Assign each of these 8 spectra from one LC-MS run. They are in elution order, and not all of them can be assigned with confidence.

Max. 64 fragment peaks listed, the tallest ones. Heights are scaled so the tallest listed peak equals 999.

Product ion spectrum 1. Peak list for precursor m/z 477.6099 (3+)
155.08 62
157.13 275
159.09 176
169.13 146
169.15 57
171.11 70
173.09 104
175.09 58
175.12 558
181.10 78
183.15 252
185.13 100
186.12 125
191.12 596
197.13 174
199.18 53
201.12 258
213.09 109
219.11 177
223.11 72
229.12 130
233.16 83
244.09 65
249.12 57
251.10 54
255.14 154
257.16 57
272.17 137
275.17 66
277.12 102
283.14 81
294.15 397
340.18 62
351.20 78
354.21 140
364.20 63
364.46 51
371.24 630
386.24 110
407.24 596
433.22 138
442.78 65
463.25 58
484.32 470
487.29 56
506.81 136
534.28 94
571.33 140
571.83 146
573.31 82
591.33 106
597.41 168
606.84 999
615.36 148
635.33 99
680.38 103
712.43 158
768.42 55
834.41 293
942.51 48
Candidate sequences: {"(cam)-VHLPSQDILPVR": "55%", "VH(cam)LPSQDILPVR": "20%", "anything else": "25%"}
Neutral mass: 1429.808 Da
Annotation for the leading candidate:
m/z 175.12: y1
m/z 371.24: y3
m/z 186.12: y3(2+)
m/z 484.32: y4
m/z 597.41: y5
m/z 712.43: y6
m/z 294.15: b2
m/z 407.24: b3
m/z 591.33: b5
m/z 834.41: b7
m/z 257.16: y2-17
m/z 354.21: y3-17
m/z 573.31: b5-18

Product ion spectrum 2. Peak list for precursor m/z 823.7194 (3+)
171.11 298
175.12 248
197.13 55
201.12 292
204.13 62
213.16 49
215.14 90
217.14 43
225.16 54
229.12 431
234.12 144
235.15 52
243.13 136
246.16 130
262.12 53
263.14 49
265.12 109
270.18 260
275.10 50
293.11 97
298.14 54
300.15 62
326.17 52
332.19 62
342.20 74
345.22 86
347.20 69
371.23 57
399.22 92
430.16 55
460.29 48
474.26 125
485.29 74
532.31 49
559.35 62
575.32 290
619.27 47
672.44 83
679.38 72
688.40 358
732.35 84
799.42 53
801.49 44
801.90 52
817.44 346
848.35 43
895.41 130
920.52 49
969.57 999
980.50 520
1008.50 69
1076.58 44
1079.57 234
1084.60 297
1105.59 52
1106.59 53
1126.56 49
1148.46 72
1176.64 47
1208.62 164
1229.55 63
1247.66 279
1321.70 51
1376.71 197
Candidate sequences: {"NFN(deam)DVQEGDQLEVYEITEVAR": "70%", "NFNDVQ(deam)EGDQLEVYEITEVAR": "15%", "N(deam)FNDVQEGDQLEVYEITEVAR": "5%"}
Source protein: Translation initiation factor IF-2 (infB, Q1LLR6)
Neutral mass: 2468.136 Da
Annotation for the leading candidate:
m/z 175.12: y1
m/z 246.16: y2
m/z 345.22: y3
m/z 474.26: y4
m/z 575.32: y5
m/z 688.40: y6
m/z 817.44: y7
m/z 980.50: y8
m/z 1079.57: y9
m/z 1208.62: y10
m/z 1321.70: y11
m/z 262.12: b2
m/z 1148.46: b10
m/z 799.42: y7-18
m/z 234.12: a2
m/z 300.15: internal-EVA
m/z 342.20: internal-LEV
m/z 430.16: internal-QEGD

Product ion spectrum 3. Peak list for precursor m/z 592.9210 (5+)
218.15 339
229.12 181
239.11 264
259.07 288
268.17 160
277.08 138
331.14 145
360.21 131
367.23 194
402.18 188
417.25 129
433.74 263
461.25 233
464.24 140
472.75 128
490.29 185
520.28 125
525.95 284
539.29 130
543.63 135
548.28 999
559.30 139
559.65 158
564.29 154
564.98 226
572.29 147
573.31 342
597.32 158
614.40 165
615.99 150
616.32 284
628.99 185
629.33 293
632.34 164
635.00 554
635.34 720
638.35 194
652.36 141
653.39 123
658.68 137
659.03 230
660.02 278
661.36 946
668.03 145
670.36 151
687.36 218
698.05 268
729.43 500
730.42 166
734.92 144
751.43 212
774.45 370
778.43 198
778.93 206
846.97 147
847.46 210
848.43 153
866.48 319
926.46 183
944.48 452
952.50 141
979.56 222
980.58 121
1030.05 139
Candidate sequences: {"HTYAVK(cam)PGDTVLVHAAAGGVGQILSGWAK": "60%", "anything else": "40%"}
Neutral mass: 2959.569 Da
Annotation:
m/z 218.15: y2
m/z 461.25: y4
m/z 548.28: y5
m/z 661.36: y6
m/z 774.45: y7
m/z 239.11: b2
m/z 402.18: b3
m/z 572.29: b5
m/z 670.36: b12(2+)
m/z 525.95: b14(3+)
m/z 573.31: b16(3+)
m/z 615.99: b18(3+)
m/z 635.00: b19(3+)
m/z 668.03: b20(3+)
m/z 1030.05: b21(2+)
m/z 331.14: internal-SGW
m/z 635.34: b19(3+) isotope

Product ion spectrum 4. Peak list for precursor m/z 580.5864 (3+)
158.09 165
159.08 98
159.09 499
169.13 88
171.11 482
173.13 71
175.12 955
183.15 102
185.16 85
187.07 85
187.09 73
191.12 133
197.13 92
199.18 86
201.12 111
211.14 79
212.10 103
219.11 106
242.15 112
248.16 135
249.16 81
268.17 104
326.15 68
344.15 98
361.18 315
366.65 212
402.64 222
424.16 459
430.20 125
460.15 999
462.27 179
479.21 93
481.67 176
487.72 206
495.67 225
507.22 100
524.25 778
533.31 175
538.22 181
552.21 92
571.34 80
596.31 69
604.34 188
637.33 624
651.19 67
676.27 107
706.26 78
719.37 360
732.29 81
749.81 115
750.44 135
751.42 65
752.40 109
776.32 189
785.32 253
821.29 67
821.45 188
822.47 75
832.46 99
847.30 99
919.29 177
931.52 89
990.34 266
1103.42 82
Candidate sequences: {"AVAFMMDDALLYGER with a calcium ion in place of two protons (+37.947 Da); the site is not settled": "90%"}
Source protein: Glutamate and aspartate transporter subunit periplasmic-binding component of ABC superfamily (gltI, Q1LRE1)
Neutral mass: 1738.737 Da
Annotation:
m/z 175.12: y1
m/z 361.18: y3
m/z 524.25: y4
m/z 637.33: y5
m/z 821.45: y7
m/z 676.27: y11(2+)
m/z 749.81: y12(2+)
m/z 785.32: y13(2+)
m/z 171.11: b2
m/z 242.15: b3
m/z 919.29: b8
m/z 990.34: b9
m/z 1103.42: b10
m/z 158.09: y1-17
m/z 344.15: y3-17
m/z 507.22: y4-17
m/z 776.32: y13-18(2+)
m/z 159.08: internal-DA-28
m/z 187.07: internal-DA
m/z 191.12: internal-AF-28
m/z 219.11: internal-AF

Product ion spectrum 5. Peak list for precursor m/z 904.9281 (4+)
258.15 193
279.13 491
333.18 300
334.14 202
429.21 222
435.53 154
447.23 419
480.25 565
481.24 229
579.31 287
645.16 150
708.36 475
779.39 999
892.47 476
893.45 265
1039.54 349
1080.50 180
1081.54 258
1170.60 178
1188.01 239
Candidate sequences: {"VM(ox)SLVNSTPEFTEQHLVTN(deam)GC(cam)SEFLAEVFGEK": "55%", "VM(ox)SLVNSTPEFTEQHLVTNGC(cam)SEFLAEVFGEK with an M+1 precursor": "15%", "VM(ox)SLVN(deam)STPEFTEQHLVTNGC(cam)SEFLAEVFGEK": "15%", "anything else": "15%"}
Source protein: Endoribonuclease L-PSP (Protein synthesis inhibitor) (Rmet_2512, Q1LKD7)
Neutral mass: 3615.683 Da
Annotation for the leading candidate:
m/z 333.18: y3
m/z 480.25: y4
m/z 579.31: y5
m/z 708.36: y6
m/z 779.39: y7
m/z 892.47: y8
m/z 1039.54: y9
m/z 334.14: b3
m/z 447.23: b4
m/z 258.15: y2-18
m/z 429.21: b4-18

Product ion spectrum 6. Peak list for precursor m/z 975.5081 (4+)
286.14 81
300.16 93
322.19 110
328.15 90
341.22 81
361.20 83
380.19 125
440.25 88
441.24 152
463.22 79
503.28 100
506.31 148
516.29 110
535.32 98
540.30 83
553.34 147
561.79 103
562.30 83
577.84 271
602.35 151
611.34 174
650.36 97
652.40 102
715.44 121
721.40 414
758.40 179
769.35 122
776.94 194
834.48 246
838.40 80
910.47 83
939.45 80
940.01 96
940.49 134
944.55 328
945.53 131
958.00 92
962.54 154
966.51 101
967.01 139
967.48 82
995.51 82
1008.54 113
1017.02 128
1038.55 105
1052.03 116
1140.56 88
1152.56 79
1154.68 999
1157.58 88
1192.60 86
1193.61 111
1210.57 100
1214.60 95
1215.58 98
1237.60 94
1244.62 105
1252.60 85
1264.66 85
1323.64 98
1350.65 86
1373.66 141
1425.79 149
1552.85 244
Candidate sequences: {"HLALASGAIQC(cam)AATTVETHVAWNAN(deam)GVPITQIVQLDK": "90%"}
Molecular formula: C171H276N48O54S
Precursor error: -0.4 ppm
Source protein: Taurine ABC-type transporter, periplasmic component (tauA, Q1LJE4)
Neutral mass: 3898.003 Da
Annotation:
m/z 503.28: y4
m/z 602.35: y5
m/z 715.44: y6
m/z 944.55: y8
m/z 1154.68: y10
m/z 577.84: y10(2+)
m/z 1425.79: y13
m/z 322.19: b3
m/z 506.31: b5
m/z 650.36: b7
m/z 721.40: b8
m/z 361.20: b8(2+)
m/z 834.48: b9
m/z 962.54: b10
m/z 561.79: b11(2+)
m/z 1193.61: b12
m/z 1264.66: b13
m/z 1052.03: b21(2+)
m/z 1237.60: b24(2+)
m/z 1323.64: b26(2+)
m/z 945.53: b10-17
m/z 341.22: internal-QIV
m/z 440.25: internal-PITQ
m/z 553.34: internal-PITQI
m/z 652.40: internal-PITQIV

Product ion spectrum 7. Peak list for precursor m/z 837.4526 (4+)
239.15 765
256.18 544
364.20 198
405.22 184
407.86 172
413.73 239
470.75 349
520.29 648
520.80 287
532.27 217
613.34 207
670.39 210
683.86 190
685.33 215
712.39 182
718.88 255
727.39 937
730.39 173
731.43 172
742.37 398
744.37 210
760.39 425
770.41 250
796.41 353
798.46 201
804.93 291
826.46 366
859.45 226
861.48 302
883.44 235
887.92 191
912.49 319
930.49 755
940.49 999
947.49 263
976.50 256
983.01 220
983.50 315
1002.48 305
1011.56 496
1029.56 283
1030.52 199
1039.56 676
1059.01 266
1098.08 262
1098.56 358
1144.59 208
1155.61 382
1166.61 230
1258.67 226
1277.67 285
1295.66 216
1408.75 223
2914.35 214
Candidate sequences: no confident match
Neutral mass: 3345.781 Da

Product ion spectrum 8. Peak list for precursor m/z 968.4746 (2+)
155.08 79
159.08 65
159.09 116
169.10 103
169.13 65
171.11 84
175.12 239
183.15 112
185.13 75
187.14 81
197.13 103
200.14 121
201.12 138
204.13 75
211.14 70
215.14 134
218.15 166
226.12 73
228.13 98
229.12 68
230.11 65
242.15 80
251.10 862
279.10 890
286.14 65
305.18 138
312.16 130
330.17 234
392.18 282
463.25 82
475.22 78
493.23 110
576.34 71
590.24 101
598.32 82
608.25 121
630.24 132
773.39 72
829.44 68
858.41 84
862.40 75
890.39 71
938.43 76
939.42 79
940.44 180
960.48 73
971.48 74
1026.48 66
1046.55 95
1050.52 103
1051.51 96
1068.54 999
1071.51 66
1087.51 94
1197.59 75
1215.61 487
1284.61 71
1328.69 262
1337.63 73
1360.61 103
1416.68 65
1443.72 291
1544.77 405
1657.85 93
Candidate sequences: {"DYLTDLFPIMELGTSAK + a sodium ion in place of a proton (+21.982 Da) (site open)": "90%"}
Source protein: Isocitrate dehydrogenase [NADP] (icdA, Q1LGX5)
Neutral mass: 1934.935 Da
Annotation:
m/z 218.15: y2
m/z 305.18: y3
m/z 463.25: y5
m/z 576.34: y6
m/z 858.41: y8
m/z 971.48: y9
m/z 1068.54: y10
m/z 1215.61: y11
m/z 1328.69: y12
m/z 1443.72: y13
m/z 1544.77: y14
m/z 1657.85: y15
m/z 279.10: b2
m/z 392.18: b3
m/z 493.23: b4
m/z 1360.61: b11
m/z 200.14: y2-18
m/z 201.12: y2-17
m/z 1050.52: y10-18
m/z 1051.51: y10-17
m/z 1197.59: y11-18
m/z 475.22: b4-18
m/z 590.24: b5-18
m/z 251.10: a2
m/z 159.08: internal-GT
m/z 171.11: internal-LG
m/z 183.15: internal-PI-28
m/z 187.14: internal-LT-28
m/z 197.13: internal-LT-18
m/z 211.14: internal-PI
m/z 215.14: internal-LT
m/z 229.12: internal-DL
m/z 312.16: internal-LTD-18
m/z 330.17: internal-LTD

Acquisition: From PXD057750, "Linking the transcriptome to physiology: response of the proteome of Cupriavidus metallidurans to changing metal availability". Sample source (organism): Cupriavidus metallidurans CH34. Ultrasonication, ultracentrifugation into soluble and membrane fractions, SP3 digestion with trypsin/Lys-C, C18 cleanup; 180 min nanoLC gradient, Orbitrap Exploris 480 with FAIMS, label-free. Conditions of this sample: medium: Tris-buffered mineral salt medium with sodium gluconate. Proteolytic enzyme: trypsin. Acquired on Orbitrap Exploris 480 with HCD.